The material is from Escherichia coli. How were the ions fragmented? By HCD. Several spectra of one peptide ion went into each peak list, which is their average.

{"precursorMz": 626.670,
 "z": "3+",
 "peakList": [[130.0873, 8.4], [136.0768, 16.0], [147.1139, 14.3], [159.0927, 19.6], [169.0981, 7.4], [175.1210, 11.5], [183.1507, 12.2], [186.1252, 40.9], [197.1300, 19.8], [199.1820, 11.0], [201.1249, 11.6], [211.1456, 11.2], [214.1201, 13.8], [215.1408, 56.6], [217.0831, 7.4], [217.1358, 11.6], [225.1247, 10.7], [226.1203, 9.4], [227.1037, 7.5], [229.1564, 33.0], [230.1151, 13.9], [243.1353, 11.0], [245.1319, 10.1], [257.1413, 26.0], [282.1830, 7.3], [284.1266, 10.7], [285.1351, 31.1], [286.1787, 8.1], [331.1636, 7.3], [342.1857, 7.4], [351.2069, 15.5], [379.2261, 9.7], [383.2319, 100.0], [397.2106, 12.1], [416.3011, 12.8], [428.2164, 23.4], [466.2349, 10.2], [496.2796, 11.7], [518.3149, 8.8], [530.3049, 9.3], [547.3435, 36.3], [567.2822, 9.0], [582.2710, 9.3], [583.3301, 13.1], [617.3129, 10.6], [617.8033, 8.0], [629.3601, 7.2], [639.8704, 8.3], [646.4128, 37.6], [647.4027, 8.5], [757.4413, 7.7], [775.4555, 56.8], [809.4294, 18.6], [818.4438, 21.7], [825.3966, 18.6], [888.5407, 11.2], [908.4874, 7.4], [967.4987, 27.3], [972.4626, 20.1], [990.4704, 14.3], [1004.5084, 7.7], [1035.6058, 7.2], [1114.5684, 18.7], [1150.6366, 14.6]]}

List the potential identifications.
1. ELGNWKDFIEVMLRK: very high, 99%

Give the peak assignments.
[(130.0873, "y1-NH3"), (147.1139, "y1"), (159.0927, "W immonium"), (215.1408, "a2"), (217.1358, "int. ML-CO"), (225.1247, "b2-H2O"), (243.1353, "b2"), (245.1319, "int. ML"), (379.2261, "y6-H2O++"), (416.3011, "y3"), (547.3435, "y4"), (582.2710, "b5-H2O"), (639.8704, "y10++"), (646.4128, "y5"), (757.4413, "y6-H2O"), (775.4555, "y6"), (818.4438, "y13++"), (825.3966, "b7-H2O"), (888.5407, "y7"), (972.4626, "b8-H2O"), (990.4704, "b8"), (1035.6058, "y8"), (1150.6366, "y9")]

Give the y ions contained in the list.
y1, y3, y4, y5, y6, y7, y8, y9, y10 and y13.

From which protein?
Uncharacterized protein YpfM (ypfM, A5A621), residues 5 to 19.

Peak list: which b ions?
b2 and b8.